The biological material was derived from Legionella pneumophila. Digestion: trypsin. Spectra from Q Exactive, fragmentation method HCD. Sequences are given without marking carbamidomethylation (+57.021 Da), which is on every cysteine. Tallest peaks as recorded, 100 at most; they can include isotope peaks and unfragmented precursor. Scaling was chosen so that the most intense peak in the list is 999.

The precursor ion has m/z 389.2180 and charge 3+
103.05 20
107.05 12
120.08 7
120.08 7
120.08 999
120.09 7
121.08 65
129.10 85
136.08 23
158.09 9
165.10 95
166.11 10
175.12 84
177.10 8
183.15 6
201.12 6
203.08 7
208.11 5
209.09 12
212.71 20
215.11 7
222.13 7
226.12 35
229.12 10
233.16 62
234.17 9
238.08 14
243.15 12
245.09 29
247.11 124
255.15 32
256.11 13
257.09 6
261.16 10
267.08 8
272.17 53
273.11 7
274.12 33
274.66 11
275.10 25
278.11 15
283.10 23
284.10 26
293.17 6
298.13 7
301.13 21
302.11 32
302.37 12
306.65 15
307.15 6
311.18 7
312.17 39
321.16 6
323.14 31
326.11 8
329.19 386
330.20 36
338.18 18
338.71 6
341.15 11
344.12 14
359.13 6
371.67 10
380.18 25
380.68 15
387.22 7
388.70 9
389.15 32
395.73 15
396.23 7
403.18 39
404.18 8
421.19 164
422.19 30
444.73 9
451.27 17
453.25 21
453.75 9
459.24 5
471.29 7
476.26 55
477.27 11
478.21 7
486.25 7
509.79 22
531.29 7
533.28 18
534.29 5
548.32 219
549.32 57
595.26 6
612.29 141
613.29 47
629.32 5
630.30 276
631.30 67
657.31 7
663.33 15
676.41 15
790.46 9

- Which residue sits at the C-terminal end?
  Residue: arginine (R).

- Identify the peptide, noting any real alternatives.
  {"FLDNKPIYR": "99%"}

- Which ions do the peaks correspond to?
  120.08 → immonium F
121.08 → immonium F iso1
136.08 → immonium Y
158.09 → y1-NH3
175.12 → y1
201.12 → int LD-CO
229.12 → int LD
233.16 → a2
234.17 → a2 iso1
243.15 → int NK
261.16 → b2
274.66 → y4++
321.16 → y2-NH3
338.18 → y2
338.71 → y5++
387.22 → y6-NH3++
395.73 → y6++
396.23 → y6++ iso1
444.73 → y7-NH3++
451.27 → y3
453.25 → y7++
453.75 → y7++ iso1
509.79 → y8++
531.29 → y4-NH3
548.32 → y4
549.32 → y4 iso1
676.41 → y5
790.46 → y6

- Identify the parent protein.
  Lipopolysaccharide assembly protein B (lapB, A0AAN5PF31), residues 348 to 356.